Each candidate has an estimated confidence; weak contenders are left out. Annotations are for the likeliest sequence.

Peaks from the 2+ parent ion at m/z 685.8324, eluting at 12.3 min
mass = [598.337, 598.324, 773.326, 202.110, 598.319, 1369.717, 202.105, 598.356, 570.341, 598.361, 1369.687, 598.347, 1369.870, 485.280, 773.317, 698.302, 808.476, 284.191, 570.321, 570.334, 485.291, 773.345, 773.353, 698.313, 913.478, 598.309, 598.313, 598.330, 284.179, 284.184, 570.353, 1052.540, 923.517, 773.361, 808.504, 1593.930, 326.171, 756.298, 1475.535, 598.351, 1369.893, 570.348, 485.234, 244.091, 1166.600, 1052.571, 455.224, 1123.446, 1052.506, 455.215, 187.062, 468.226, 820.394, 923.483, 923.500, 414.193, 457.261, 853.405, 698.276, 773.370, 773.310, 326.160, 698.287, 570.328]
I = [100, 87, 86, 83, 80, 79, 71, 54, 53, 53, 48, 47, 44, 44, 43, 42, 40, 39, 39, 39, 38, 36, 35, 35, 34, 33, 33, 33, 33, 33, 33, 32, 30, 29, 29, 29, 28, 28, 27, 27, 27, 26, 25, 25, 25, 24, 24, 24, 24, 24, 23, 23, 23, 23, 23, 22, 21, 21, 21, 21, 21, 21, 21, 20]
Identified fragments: 414.193 -> b3, 468.226 -> b4-NH3, 485.234 -> b4, 570.334 -> a5, 598.330 -> b5, 756.298 -> y7-NH3, 773.326 -> y7, 808.476 -> b7, 923.500 -> b8, 1052.540 -> b9, 1166.600 -> b10
Best match: ERQAIPLDENEG
Confidence in the match: very likely, 90%
Alternative assignments: n/a
Molecular formula: C56H91N17O23
Monoisotopic mass: 1369.6474 Da
Share of listed intensity explained: 16%
Bonds covered: 7 of 11
Species: Homo sapiens
Measured neutral mass: 1369.650 Da

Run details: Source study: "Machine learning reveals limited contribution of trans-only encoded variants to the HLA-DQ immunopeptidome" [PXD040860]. Derived from Homo sapiens. Conditions of this sample: run type: fraction series; strain: IHW09031; material: HLA-homozygous B lymphoblastoid cells; medium: RPMI with 15% fetal bovine serum and sodium pyruvate; extract: HLA-DQ-bound peptides (SPVL3 antibody affinity eluate); fraction: RP-HPLC fraction 17. Prep note: protease digestion skipped. Which instrument? TripleTOF 5600.